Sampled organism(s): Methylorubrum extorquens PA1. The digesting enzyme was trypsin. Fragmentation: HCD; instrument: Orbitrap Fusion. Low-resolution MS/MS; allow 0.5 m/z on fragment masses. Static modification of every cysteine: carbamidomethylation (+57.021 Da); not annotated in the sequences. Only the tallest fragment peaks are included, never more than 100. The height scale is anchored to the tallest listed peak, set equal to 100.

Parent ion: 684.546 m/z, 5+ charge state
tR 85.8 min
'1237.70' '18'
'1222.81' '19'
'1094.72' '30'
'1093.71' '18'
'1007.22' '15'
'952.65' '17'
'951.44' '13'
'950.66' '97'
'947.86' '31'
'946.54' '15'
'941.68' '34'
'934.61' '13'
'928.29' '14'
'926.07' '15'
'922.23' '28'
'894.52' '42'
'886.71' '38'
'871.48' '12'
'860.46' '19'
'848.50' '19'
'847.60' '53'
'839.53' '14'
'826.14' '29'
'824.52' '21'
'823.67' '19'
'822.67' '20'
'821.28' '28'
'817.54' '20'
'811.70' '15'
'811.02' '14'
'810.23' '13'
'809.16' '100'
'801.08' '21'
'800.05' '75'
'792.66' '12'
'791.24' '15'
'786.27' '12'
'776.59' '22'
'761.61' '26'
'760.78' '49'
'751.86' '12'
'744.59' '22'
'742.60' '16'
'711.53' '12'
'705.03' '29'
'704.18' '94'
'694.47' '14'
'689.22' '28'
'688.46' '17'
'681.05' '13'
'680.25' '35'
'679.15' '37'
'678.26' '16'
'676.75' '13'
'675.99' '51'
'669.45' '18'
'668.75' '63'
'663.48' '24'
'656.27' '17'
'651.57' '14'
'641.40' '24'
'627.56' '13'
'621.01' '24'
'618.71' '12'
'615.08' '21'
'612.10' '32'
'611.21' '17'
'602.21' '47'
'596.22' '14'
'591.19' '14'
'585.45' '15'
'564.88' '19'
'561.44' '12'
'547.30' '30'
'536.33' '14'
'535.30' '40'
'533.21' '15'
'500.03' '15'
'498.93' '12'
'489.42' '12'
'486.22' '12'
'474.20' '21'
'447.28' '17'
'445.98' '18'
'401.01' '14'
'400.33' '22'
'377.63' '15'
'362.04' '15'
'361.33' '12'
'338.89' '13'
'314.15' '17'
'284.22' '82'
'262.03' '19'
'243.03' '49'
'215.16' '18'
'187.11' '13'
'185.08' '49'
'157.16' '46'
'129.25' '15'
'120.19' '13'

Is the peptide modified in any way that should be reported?
No modification to report.

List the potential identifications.
EIHGGGPPDHLEFDDPGEIAIEFVAIKPGAYK (prob. 0.99)

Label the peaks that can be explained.
b15++ (809.16), b18++ (950.66), y13++ (704.18), y8 (847.60), b2 (243.03), y14++ (760.78), y5 (535.30), b18-H2O++ (941.68), y11++ (612.10), y6 (663.48), y7 (776.59), b9 (860.46), y8 13C (848.50), y11 (1222.81), y10 (1093.71), a2 (215.16), y9 (946.54), b19++ (1007.22), b6-H2O (533.21), y5 13C (536.33), imm. F (120.19)